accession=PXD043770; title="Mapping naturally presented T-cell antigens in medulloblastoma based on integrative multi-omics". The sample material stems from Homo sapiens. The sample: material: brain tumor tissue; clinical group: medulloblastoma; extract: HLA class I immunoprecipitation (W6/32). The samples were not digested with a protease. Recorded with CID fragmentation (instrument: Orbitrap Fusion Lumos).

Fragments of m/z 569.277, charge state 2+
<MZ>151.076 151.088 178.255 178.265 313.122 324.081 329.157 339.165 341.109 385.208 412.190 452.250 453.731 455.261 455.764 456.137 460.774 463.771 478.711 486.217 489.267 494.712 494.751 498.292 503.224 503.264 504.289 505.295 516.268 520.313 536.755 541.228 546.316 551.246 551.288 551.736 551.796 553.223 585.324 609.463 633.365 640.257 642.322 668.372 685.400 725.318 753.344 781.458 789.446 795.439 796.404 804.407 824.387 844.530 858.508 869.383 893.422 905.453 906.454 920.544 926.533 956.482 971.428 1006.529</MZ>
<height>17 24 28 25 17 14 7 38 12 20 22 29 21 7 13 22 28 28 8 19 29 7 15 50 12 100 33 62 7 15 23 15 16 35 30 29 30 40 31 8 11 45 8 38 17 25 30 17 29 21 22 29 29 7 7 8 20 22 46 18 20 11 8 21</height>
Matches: {"AEAILSNQEY": "probable, 90%"}
Modified residues: none | Chemical formula: C49H76N12O19 | Monoisotopic mass: 1136.5350 Da | Explained intensity: 14% | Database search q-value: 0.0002 | Observed mass: 1136.539 Da | Stretches of unproven order: A1-I4, N7-Y10
Peak assignments: 498.292 b5+, 640.257 y5+, 553.223 y4+, 585.324 b6+, 753.344 y6+, 385.208 b4+